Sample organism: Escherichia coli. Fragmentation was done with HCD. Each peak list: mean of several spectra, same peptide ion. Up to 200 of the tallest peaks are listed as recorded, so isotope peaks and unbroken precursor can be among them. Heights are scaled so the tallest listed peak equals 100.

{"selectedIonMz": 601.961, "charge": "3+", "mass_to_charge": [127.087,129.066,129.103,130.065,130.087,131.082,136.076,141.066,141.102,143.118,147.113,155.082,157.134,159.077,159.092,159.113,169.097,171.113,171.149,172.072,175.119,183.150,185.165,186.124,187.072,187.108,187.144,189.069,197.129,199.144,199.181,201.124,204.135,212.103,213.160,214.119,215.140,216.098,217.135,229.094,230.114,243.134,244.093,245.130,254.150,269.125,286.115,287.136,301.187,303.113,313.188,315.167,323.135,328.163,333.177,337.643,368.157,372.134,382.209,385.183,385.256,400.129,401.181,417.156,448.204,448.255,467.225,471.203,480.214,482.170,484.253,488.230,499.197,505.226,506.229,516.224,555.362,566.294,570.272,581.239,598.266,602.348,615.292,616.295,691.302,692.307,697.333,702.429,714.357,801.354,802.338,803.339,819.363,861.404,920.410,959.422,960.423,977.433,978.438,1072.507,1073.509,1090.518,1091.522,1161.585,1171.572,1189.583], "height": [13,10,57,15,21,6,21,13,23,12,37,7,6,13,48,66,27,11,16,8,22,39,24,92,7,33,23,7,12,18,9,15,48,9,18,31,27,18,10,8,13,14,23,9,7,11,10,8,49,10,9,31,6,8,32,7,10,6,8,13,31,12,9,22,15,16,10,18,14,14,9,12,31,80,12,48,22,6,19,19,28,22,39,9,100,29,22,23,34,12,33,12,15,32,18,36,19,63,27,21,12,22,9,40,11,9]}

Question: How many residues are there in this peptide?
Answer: The peptide has 17 residues.

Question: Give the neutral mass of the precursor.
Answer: The value is 1802.861 Da, the product of (m/z − 1.00728) and 3.

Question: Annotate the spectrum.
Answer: {"147.113": "y1 +K", "204.135": "y2 +G", "333.177": "y3 +E", "448.204": "y4 +D", "505.226": "y5 +G", "691.302": "y6 +W", "819.363": "y7 +Q", "920.410": "y8 +T", "977.433": "y9 +G", "1090.518": "y10 +L", "1189.583": "y11 +V", "189.069": "b2 +MG", "303.113": "b3 +N", "417.156": "b4 +N", "516.224": "b5 +V", "615.292": "b6 +V", "714.357": "b7 +V", "129.103": "y1-18", "130.087": "y1-17", "186.124": "y2-18", "187.108": "y2-17", "315.167": "y3-18", "337.643": "y6-17^2+", "801.354": "y7-18", "802.338": "y7-17", "401.181": "y7-18^2+", "959.422": "y9-18", "480.214": "y9-18^2+", "1072.507": "y10-18", "1171.572": "y11-18", "400.129": "b4-17", "499.197": "b5-17", "598.266": "b6-17", "697.333": "b7-17", "488.230": "a5", "131.082": "int. GT-28", "141.066": "int. GT-18", "143.118": "int. LG-28", "159.077": "int. GT", "171.113": "int. LG", "171.149": "int. VV-28", "172.072": "int. GN", "185.165": "int. VL-28", "187.072": "int. EG", "199.144": "int. VV", "212.103": "int. TQ-18", "213.160": "int. VL", "214.119": "int. NV", "229.094": "int. NN", "230.114": "int. TQ", "269.125": "int. GTQ-18", "286.115": "int. GNN", "287.136": "int. GTQ", "313.188": "int. NVV", "328.163": "int. NNV", "385.183": "int. GNNV", "159.092": "imm(W)", "506.229": "y5 isotope", "616.295": "b6 isotope", "692.307": "y6 isotope", "803.339": "y7-17 isotope", "960.423": "y9-18 isotope", "978.438": "y9 isotope", "1073.509": "y10-18 isotope", "1091.522": "y10 isotope"}

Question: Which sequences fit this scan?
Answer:
  MGNNVVVLGTQWGDEGK [99%]

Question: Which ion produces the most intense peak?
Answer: That's y6 at m/z 691.302, in other words the last 6 residues (WGDEGK), charge 1+.

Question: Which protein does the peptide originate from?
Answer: Adenylosuccinate synthetase (purA, P0A7D4), residues 1 to 17.

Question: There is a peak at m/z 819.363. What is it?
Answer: m/z 819.363 corresponds to y7, i.e. the last 7 residues (QWGDEGK), charge 1+.